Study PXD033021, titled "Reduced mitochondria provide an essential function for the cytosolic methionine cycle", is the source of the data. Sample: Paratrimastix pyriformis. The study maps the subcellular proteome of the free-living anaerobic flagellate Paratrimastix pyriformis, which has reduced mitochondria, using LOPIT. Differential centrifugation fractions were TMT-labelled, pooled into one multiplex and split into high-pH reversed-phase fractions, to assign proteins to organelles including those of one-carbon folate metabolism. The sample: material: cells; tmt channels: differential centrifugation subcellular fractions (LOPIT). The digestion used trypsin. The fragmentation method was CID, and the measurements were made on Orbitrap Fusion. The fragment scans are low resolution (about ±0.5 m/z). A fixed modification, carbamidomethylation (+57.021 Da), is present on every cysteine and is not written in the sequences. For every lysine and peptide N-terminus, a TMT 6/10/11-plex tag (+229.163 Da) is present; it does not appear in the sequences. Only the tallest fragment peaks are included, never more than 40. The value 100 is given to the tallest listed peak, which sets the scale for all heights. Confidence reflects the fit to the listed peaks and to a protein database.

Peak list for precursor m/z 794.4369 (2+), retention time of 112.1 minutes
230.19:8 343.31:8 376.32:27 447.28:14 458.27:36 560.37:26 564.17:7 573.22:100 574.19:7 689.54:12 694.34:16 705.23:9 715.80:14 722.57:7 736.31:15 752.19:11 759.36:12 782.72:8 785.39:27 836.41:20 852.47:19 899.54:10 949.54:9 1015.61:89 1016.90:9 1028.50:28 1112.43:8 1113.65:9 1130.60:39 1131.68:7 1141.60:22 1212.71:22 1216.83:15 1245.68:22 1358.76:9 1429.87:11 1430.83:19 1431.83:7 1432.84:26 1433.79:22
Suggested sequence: LDDYYELAK, 0.99
Mods: only the fixed ones; Formula: C68[13C]8H116N12[15N]2O22; Share of listed intensity explained: 69%; Cleavages seen: 8 of 8; Protein: snRNA-activating protein complex subunit 1 (PAPYR_7730, A0ABQ8UCA2); Residues: 183-191; Protein's organism: Paratrimastix pyriformis; Precursor neutral mass: 1586.859 Da; Stretches of unproven order: none
Fragment assignments: 343.31 (b1); 376.32 (y1); 447.28 (y2); 458.27 (b2); 560.37 (y3); 573.22 (b3); 574.19 (b3 M+1); 689.54 (y4); 736.31 (b4); 785.39 (prec-H2O^2+); 852.47 (y5); 899.54 (b5); 1015.61 (y6); 1028.50 (b6); 1113.65 (y7-NH3 or a7); 1130.60 (y7); 1131.68 (y7 M+1); 1141.60 (b7); 1212.71 (b8); 1245.68 (y8)